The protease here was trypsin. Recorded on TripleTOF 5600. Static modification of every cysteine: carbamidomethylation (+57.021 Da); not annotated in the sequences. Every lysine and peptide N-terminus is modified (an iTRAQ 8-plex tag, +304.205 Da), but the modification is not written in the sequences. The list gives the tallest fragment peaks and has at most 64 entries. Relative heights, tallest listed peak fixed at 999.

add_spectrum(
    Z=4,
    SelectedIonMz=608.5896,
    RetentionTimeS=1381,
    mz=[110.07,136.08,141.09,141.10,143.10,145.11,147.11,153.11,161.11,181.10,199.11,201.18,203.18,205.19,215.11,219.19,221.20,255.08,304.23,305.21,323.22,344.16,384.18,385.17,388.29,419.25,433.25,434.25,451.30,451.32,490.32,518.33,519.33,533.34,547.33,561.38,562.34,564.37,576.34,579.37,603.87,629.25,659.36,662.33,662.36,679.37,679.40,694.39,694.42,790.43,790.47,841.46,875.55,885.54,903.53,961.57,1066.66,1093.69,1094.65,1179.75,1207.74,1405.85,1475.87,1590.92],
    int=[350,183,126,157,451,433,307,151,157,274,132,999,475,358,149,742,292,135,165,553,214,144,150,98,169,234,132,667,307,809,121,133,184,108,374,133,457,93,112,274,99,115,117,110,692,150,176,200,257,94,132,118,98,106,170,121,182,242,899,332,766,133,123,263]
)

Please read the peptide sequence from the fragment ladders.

The 4+ precursor at m/z 608.5896 corresponds to a neutral mass of 2430.329 Da.

Reading from the C-terminal end, the y series starts at water plus a proton (19.018):
y1 451.32: +432.30 = K(+304.21)
y2 579.37: +128.05 = Q
y3 694.39: +115.02 = D
y4 841.46: +147.07 = F
Remaining mass between the last y ion and MH+: 1589.88 = a gap, not read here

b ladder from the N-terminus, baseline proton = 1.007:
b1 434.25: +433.24 = E with the terminal +304.21
b2 547.33: +113.08 = L/I
b3 662.36: +115.03 = D
b4 1094.65: +432.29 = K(+304.21)
b5 1207.74: +113.09 = L/I
b7 1405.85: +198.11 = a gap consistent with P + T
b9 1590.92: +185.07 = a gap consistent with A + N, or G + Q

From these steps alone: ELDKL{198.11}{185.07}FDQK. L is written for L/I.

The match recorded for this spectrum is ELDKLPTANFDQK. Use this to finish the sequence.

The gap of 198.11 is PT, calculated 198.100.
The gap of 185.07 is AN, calculated 185.080.
Calculated mass 2430.389 Da; observed 2430.329 Da.

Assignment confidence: 0.99
Explained peaks: y1 (451.32); y2 (579.37); y3 (694.39); y4 (841.46); y10++ (885.54); b1 (434.25); b2 (547.33); b3 (662.36); b4 (1094.65); b5 (1207.74); b7 (1405.85); b9 (1590.92); y2-NH3 (562.34); b7-H2O++ (694.42); a2 (519.33); a4 (1066.66); a5 (1179.75); int PTAN (384.18); intact tag (305.21)